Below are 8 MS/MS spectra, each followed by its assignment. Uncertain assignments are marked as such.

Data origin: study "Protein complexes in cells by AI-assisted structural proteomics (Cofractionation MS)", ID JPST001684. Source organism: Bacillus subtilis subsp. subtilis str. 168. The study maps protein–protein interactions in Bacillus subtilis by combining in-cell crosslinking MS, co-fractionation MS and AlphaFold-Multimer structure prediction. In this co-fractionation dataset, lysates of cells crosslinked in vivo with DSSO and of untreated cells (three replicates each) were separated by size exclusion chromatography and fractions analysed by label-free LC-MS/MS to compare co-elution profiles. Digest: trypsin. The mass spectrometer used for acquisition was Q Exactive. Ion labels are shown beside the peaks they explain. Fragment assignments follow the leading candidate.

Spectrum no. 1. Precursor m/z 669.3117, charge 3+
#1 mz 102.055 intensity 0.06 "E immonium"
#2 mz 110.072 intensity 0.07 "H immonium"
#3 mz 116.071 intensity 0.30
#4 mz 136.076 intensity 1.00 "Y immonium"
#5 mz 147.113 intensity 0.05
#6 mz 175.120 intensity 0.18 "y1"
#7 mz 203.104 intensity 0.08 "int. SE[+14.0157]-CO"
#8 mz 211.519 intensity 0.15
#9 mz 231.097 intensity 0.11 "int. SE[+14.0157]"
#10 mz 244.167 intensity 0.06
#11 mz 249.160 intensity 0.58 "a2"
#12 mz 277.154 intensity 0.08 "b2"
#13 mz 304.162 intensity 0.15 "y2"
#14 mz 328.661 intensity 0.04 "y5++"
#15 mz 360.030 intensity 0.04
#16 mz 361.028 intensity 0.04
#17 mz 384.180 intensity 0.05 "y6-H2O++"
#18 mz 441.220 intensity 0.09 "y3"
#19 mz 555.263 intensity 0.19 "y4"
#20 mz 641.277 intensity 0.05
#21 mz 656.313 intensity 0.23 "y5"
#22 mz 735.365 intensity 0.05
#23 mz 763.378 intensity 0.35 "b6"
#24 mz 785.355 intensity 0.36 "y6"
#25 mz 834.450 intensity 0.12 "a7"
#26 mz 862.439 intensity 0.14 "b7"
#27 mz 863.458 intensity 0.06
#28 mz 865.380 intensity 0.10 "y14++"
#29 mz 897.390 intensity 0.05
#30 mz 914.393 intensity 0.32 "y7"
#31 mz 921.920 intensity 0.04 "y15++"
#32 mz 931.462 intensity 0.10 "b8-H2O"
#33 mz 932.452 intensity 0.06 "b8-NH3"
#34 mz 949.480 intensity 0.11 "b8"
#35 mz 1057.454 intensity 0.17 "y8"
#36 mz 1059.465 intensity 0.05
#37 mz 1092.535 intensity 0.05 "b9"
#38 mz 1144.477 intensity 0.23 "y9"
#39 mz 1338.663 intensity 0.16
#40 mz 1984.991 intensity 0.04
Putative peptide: YISRDQVSE[+14.0157]EETNHER - 0.90
Monoisotopic mass: 2004.9137 Da | Bond coverage: 12 of 15 | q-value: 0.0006 | Protein: Elongation factor Ts (tsf, P80700)

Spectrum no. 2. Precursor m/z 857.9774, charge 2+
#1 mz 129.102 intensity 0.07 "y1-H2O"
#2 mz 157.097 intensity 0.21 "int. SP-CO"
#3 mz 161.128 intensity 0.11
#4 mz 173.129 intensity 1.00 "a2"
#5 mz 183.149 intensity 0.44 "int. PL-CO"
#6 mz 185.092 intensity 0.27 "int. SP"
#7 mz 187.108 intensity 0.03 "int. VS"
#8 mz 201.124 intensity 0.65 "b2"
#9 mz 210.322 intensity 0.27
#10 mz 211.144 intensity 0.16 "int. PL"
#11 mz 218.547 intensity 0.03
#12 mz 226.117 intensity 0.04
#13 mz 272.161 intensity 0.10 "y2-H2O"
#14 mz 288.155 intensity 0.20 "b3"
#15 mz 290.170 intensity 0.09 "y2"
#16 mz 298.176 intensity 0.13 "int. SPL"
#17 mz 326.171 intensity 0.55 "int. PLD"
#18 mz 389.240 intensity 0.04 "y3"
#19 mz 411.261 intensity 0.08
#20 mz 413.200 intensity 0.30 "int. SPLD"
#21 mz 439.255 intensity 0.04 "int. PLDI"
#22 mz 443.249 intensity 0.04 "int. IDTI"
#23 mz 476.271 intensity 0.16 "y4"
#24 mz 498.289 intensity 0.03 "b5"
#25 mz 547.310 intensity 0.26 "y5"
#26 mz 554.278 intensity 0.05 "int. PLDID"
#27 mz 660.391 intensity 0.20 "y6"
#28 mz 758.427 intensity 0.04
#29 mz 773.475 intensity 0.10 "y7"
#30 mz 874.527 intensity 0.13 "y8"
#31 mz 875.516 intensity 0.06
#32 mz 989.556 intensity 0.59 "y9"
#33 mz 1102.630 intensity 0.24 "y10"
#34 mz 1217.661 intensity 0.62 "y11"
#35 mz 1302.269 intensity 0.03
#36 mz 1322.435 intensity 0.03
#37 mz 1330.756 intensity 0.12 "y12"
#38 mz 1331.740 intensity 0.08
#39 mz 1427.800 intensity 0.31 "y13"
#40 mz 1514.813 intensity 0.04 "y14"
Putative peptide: TVSPLDIDTIIASVE[+14.0157]K - 0.90
Monoisotopic mass: 1713.9400 Da | Bond coverage: 13 of 15 | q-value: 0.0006 | Protein: Pyruvate dehydrogenase E1 component subunit beta (pdhB, P21882)

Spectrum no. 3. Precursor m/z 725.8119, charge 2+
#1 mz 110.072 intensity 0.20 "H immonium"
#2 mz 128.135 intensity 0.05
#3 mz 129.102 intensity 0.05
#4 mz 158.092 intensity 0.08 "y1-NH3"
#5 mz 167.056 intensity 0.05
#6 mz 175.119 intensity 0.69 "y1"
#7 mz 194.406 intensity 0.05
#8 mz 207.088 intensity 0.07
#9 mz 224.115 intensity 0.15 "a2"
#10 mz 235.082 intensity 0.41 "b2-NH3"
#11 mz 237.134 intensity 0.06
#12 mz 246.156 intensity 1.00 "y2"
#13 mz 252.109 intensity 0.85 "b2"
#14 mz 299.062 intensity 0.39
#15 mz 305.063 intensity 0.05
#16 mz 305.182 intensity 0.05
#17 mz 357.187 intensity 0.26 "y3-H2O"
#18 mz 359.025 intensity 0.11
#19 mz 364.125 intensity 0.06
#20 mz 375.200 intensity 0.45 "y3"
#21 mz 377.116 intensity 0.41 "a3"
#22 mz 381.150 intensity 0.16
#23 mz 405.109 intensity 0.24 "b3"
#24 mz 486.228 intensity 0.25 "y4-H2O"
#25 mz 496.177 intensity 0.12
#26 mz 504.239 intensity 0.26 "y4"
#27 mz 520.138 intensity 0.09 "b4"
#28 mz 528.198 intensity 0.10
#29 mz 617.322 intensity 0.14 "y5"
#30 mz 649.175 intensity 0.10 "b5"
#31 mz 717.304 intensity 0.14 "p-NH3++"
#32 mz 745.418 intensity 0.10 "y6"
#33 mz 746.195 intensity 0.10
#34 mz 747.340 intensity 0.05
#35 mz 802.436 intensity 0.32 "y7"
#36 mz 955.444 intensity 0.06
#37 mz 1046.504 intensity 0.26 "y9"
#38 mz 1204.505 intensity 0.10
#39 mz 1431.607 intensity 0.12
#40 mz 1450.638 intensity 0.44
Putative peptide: NHEDEGKLEEAR with an aluminium ion in place of three protons (+23.958 Da); the site is not settled - 0.90
Protein: Serine hydroxymethyltransferase (glyA, P39148)

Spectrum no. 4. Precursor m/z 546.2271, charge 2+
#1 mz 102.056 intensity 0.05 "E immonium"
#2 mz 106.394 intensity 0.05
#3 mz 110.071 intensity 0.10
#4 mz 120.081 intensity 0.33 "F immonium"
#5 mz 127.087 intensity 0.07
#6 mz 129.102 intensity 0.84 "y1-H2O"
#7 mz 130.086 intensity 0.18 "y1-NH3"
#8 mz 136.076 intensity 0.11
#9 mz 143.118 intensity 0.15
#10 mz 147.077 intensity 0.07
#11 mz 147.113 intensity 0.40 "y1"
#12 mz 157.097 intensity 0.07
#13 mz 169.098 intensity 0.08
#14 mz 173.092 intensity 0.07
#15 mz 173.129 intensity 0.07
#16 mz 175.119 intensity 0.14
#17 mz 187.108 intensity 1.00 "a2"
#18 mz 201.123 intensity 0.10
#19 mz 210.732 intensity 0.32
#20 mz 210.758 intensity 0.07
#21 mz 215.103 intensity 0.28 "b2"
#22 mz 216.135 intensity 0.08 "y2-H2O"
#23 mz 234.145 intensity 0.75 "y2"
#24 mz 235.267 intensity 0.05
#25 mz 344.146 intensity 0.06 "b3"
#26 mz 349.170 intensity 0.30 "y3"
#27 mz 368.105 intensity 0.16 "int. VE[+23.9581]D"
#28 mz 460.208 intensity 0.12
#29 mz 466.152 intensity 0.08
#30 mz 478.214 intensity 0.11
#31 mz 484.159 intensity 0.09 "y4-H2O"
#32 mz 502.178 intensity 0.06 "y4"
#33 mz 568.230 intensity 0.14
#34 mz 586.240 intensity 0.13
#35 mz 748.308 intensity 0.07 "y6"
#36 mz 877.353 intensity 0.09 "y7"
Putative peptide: DVEFVEDSK with an aluminium ion in place of three protons (+23.958 Da); the site is not settled - 0.90
Protein: Small ribosomal subunit protein uS8 (rpsH, P12879)

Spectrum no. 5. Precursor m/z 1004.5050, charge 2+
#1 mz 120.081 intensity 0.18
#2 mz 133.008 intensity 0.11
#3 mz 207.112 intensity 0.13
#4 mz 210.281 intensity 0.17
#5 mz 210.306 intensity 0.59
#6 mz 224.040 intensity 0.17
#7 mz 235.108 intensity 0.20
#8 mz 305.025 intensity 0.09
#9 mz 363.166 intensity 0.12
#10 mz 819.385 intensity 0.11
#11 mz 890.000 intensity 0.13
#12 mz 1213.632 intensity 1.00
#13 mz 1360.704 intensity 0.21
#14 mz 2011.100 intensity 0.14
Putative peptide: not identified

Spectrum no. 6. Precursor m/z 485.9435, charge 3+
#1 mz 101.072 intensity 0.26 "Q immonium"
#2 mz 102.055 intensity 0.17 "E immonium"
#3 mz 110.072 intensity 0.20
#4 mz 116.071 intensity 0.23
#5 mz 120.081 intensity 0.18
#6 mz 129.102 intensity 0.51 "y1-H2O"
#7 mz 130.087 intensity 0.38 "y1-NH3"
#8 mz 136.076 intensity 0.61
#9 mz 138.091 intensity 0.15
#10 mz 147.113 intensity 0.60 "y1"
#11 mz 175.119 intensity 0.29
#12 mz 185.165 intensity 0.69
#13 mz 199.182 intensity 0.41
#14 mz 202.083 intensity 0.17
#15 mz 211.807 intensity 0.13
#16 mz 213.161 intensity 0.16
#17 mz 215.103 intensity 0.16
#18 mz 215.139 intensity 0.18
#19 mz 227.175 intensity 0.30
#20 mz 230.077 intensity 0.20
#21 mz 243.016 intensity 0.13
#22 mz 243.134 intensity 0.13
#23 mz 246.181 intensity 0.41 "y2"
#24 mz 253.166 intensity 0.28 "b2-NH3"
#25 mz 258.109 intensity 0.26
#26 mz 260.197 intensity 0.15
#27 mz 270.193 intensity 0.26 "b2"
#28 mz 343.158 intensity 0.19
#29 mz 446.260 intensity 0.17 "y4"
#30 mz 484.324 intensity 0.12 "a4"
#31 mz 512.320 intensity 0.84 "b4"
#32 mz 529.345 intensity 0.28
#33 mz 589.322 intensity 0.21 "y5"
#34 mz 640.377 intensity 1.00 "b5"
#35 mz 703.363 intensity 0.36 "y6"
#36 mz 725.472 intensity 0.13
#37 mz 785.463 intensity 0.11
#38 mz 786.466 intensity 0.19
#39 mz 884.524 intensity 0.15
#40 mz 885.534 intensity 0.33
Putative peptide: LRLEQLNE[+14.0157]AEVK - 0.85
Monoisotopic mass: 1454.8093 Da | Bond coverage: 8 of 11 | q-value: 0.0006 | Protein: Repressor Rok (rok, O34857)

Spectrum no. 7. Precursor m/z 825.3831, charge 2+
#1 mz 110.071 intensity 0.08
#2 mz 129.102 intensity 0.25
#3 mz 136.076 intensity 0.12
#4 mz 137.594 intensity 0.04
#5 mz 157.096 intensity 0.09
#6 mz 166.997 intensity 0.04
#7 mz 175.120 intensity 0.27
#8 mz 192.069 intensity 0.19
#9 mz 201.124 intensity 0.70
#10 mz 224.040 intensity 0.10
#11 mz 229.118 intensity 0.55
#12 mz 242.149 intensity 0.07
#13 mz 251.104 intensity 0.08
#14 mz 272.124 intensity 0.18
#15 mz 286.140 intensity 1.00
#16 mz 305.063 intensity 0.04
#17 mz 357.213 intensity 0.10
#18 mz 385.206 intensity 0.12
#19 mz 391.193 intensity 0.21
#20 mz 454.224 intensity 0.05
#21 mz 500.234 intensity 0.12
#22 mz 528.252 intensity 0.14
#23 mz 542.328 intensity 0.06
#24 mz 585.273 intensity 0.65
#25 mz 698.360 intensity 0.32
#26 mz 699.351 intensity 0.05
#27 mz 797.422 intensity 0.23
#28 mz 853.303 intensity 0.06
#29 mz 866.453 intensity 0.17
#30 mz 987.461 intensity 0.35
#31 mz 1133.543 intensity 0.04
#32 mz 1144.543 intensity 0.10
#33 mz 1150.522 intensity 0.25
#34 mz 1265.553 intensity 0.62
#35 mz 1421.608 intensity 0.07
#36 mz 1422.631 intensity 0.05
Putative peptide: no peptide assigned

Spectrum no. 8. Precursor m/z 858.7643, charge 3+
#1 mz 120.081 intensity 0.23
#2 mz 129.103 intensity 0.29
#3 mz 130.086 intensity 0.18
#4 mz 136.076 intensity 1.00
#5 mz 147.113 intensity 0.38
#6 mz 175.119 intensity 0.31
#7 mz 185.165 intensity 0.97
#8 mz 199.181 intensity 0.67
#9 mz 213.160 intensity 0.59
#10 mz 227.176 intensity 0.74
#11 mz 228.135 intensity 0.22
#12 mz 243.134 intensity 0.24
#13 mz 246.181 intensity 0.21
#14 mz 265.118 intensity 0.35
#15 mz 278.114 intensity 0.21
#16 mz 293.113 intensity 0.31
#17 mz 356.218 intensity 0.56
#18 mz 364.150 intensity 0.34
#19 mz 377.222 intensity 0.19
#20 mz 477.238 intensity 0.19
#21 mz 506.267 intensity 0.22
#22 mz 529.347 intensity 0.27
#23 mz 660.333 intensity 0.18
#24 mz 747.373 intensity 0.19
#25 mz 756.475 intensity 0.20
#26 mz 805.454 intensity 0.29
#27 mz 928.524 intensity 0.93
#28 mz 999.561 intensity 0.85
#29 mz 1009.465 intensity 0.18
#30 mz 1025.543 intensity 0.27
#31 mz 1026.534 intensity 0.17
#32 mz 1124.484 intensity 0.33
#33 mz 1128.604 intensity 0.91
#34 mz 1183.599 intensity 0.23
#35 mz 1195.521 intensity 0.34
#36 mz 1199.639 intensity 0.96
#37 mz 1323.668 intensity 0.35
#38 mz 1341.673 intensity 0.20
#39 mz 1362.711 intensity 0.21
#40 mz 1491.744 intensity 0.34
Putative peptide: unknown